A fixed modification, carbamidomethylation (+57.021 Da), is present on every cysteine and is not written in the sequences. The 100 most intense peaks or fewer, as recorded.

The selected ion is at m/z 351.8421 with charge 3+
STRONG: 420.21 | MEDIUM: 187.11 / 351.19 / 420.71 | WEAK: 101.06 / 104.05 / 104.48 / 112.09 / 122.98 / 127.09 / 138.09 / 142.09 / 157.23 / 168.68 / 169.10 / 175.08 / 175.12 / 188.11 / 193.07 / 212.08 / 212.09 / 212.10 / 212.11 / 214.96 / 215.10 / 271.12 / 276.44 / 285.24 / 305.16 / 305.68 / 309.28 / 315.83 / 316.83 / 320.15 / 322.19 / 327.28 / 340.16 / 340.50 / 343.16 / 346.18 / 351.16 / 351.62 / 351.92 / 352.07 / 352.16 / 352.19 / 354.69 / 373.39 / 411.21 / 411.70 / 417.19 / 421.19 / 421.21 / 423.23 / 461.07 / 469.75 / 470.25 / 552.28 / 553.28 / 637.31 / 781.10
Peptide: DVMRETFR
P(correct): 99%
Modified residues: none
Chemical formula: C44H72N14O14S
Calculated mass: 1052.5073 Da
Bond coverage: 7 of 7
Precursor neutral mass: 1052.504 Da
Annotation:
- y6^2, 420.21
- a2, 187.11
- y6^2 iso1, 420.71
- y5^2, 354.69
- y6^2 iso2, 421.21
- y1, 175.12
- y4, 552.28
- y6-NH3^2, 411.70
- y6-H2O^2, 411.21
- y7^2, 469.75
- y2, 322.19
- b2, 215.10
- M immonium, 104.05
- y3, 423.23
- a2 iso1, 188.11
- R-NH3 immonium, 112.09
- y5-NH3^2, 346.18
- y7^2 iso1, 470.25
- y2-NH3, 305.16
- y4 iso1, 553.28
- internal MRE, 417.19

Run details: Species: Homo sapiens. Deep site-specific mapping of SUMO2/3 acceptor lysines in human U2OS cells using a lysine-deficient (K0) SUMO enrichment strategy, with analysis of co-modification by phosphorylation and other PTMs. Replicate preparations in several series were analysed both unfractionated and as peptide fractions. The sample: strain: U2OS; material: cells; method: Q Exactive HF; fraction: F2. The proteins underwent trypsin digestion. The peptide ions were fragmented by HCD.